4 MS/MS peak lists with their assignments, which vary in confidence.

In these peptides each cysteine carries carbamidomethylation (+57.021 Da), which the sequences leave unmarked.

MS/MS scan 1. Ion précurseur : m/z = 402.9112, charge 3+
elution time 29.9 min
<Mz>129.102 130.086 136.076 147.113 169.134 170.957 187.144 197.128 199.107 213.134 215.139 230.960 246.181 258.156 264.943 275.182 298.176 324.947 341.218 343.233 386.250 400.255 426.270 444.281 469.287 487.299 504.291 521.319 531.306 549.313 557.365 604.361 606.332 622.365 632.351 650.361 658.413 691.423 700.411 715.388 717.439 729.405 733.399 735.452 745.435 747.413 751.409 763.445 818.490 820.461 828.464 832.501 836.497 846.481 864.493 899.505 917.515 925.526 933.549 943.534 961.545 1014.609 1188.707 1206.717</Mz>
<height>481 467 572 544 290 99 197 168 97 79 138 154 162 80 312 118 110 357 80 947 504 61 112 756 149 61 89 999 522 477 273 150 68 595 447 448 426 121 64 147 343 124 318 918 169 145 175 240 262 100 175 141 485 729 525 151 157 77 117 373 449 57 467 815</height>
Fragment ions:
147.113 → y(1) +K
246.181 → y(2) +V
343.233 → y(3) +P
444.281 → y(4) +T
557.365 → y(5) +I
658.413 → y(6) +T
258.156 → b(2) +RT
386.250 → b(3) +K
549.313 → b(4) +Y
650.361 → b(5) +T
763.445 → b(6) +I
864.493 → b(7) +T
961.545 → b(8) +P
129.102 → y(1)-18
130.086 → y(1)-17
426.270 → y(4)-18
531.306 → b(4)-18
632.351 → b(5)-18
745.435 → b(6)-18
846.481 → b(7)-18
943.534 → b(8)-18
521.319 → a(4)
622.365 → a(5)
735.452 → a(6)
836.497 → a(7)
933.549 → a(8)
1206.717 → parent
169.134 → int PV-28
187.144 → int TI-28
197.128 → int PV
199.107 → int TP
215.139 → int TI
298.176 → int TPV
136.076 → imm Y
Sequences that fit:
* RTKYTITPVK [almost certain, 99%]
Mods: none
Formula: C55H95N15O15
Bonds covered: 8 of 9
Protein: Large ribosomal subunit protein uL2m (MRPL2, Q5T653)
Taxon: Homo sapiens
Neutral mass: 1205.712 Da

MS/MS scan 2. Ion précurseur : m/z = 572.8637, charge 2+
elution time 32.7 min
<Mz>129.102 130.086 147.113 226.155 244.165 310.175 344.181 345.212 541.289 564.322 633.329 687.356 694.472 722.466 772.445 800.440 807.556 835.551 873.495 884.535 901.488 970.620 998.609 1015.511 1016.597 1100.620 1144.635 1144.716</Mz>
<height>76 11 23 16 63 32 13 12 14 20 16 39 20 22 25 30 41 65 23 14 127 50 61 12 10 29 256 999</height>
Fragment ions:
147.113 → y(1) +K
310.175 → y(2) +Y
722.466 → b(7)
835.551 → b(8) +L
998.609 → b(9) +Y
129.102 → y(1)-18
130.086 → y(1)-17
694.472 → a(7)
807.556 → a(8)
970.620 → a(9)
1144.716 → parent
Sequences that fit:
* RLPKGAVLYK [highly likely, 90%]
Mods: none
Formula: C54H93N15O12
Bonds covered: 3 of 9
Protein: Large ribosomal subunit protein bL27m (MRPL27, Q9P0M9)
Taxon: Homo sapiens
Neutral mass: 1143.713 Da

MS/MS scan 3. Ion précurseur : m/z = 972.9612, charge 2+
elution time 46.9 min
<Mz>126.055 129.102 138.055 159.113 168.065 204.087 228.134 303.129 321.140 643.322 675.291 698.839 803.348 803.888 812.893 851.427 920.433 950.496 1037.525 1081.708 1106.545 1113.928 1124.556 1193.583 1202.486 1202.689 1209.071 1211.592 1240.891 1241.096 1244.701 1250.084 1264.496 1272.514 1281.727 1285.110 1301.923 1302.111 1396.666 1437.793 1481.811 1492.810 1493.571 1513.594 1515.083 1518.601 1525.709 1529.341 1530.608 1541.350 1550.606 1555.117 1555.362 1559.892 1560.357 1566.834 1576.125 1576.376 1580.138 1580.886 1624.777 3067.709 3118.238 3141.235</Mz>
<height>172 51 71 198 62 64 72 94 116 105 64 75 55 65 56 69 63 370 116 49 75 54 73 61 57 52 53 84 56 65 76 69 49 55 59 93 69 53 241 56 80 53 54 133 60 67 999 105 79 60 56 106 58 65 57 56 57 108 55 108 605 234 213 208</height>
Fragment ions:
321.140 → y(3) +QSS
851.427 → b(7)
950.496 → b(8) +V
1037.525 → b(9) +S
1124.556 → b(10) +S
1211.592 → b(11) +S
1396.666 → b(13) +GQ
698.839 → b(13)^2
1525.709 → b(14) +E
1624.777 → b(15) +V
812.893 → b(15)^2
920.433 → b(17)^2 +QS
303.129 → y(3)-18
803.348 → y(8)-18
1106.545 → b(10)-18
1193.583 → b(11)-18
803.888 → b(15)-18^2
228.134 → int VQ
Sequences that fit:
* ITQIEHEVSSSGQEVQSS [almost certain, 99%]
Mods: none
Formula: C79H129N23O34
Bonds covered: 9 of 17
Protein: Keratin, type I cytoskeletal 9 (KRT9, P35527)
Taxon: Homo sapiens
Neutral mass: 1943.908 Da

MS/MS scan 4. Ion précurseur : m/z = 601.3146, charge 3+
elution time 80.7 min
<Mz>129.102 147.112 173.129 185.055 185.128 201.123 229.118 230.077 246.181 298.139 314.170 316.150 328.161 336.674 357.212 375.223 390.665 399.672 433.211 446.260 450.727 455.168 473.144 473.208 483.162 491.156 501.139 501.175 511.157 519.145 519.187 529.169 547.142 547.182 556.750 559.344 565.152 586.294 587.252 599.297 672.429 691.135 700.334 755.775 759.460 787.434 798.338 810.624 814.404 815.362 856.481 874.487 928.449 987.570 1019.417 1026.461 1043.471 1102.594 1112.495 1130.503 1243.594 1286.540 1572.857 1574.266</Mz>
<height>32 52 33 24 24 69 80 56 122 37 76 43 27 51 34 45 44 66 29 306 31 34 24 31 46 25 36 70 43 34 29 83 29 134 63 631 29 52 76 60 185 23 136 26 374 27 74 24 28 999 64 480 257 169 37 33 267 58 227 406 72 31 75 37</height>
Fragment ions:
147.112 → y(1) +K
246.181 → y(2) +V
375.223 → y(3) +E
446.260 → y(4) +A
559.344 → y(5) +I
672.429 → y(6) +I
759.460 → y(7) +S
874.487 → y(8) +D
987.570 → y(9) +L
1102.594 → y(10) +D
1572.857 → y(14)
230.077 → b(2) +DN
473.208 → b(4) +SR
587.252 → b(5) +N
700.334 → b(6) +L
815.362 → b(7) +D
928.449 → b(8) +L
1043.471 → b(9) +D
1130.503 → b(10) +S
1243.594 → b(11) +I
129.102 → y(1)-18
357.212 → y(3)-18
856.481 → y(8)-18
798.338 → b(7)-17
399.672 → b(7)-17^2
1112.495 → b(10)-18
556.750 → b(10)-18^2
173.129 → int SI-28
185.128 → int IA
201.123 → int SI
229.118 → int LD
298.139 → int LDS-18
314.170 → int IAE
316.150 → int LDS
Sequences that fit:
* DNSRNLDLDSIIAEVK [more likely than not, 75%]
* DNNRSLDLDSIIAEVK [less likely, 25%]
Neutral mass: 1800.922 Da

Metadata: The sample was sourced from Homo sapiens. Immunopeptidomics of the Jurkat T-cell leukemia line, in which HLA class I peptides were isolated after cell lysis with different detergents at concentrations above or below their critical micelle concentration. The data serve to test a computational pipeline that refines peptide-spectrum assignment using the HLA allele binding specificities of the cell line. Note that the peptides were measured with no protease digestion. Acquired on Orbitrap Fusion Lumos.